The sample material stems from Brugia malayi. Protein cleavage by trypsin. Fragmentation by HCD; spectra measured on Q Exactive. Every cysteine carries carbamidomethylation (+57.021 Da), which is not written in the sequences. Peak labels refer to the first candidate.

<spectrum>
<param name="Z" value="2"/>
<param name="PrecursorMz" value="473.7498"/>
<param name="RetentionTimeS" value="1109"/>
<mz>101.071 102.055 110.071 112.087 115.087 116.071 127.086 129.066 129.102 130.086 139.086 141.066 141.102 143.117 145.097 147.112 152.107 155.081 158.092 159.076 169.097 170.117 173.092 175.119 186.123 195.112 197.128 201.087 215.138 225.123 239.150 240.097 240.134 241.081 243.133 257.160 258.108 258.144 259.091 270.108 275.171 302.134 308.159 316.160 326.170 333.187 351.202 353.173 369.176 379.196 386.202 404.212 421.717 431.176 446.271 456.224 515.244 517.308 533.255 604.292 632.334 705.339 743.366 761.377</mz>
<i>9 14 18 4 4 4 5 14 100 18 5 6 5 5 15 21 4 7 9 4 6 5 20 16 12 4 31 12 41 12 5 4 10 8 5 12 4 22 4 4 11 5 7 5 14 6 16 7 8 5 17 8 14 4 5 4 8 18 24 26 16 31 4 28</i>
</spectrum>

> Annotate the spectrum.
175.119,y1 +R
333.187,y3 +GT
446.271,y4 +L
517.308,y5 +A
632.334,y6 +D
761.377,y7 +E
186.123,b2 +GK
158.092,y1-NH3
316.160,y3-NH3
308.159,y6-NH3^2
743.366,y7-H2O
169.097,b2-NH3
102.055,E immonium
112.087,R-NH3 immonium

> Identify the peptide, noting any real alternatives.
GKEDALGTR (0.99)
Looks chimeric with: ELTAEEQK (2+, m/z 474.24): y1 147.112, b2 243.133, y2 275.171, y3 404.212, y4 533.255, y5 604.292, y6 705.339